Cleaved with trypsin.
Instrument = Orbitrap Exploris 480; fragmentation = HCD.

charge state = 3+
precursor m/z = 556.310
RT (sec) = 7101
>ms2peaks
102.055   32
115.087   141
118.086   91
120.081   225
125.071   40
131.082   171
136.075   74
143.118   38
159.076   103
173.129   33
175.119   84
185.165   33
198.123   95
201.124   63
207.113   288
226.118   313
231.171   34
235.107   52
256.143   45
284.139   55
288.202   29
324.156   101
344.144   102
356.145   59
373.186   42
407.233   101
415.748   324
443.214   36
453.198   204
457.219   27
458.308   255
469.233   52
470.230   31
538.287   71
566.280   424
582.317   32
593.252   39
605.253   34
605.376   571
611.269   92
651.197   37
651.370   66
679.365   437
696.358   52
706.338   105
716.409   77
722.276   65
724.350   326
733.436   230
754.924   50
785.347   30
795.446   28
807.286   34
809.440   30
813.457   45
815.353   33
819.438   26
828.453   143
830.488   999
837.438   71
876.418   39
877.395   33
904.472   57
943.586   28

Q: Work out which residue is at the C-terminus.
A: The residue is arginine (R).

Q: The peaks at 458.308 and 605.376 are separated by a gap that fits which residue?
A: The residue mass of phenylalanine (F) is 147.068, which matches the gap of 147.068.

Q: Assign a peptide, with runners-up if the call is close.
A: SAPPEELIPQFGLIR
Confidence in the match: high, 99%

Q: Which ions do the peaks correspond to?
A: 102.055 immonium E; 120.081 immonium F; 131.082 a2; 159.076 b2; 175.119 y1; 198.123 int(PQ-28); 226.118 int(PQ); 288.202 y2; 324.156 int(PPE); 356.145 int(PEE); 373.186 int(PQF); 407.233 y7-17^2; 415.748 y7^2; 453.198 int(PPEE); 458.308 y4; 566.280 int(PPEEL); 582.317 int(PEELI); 593.252 b6-18; 605.376 y5; 611.269 b6; 679.365 int(PPEELI); 696.358 a7; 706.338 b7-18; 716.409 y6-17; 724.350 b7; 733.436 y6; 754.924 y13^2; 809.440 a8; 813.457 y7-17; 830.488 y7; 837.438 b8

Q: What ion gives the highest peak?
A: mz=830.488; ion=y7; description=the last 7 residues (PQFGLIR), charge 1+

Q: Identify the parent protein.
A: DNA polymerase I (polA, Q9S1G2, Rhizobium leguminosarum), residues 105 to 119; number of other genes with the same peptide: 1.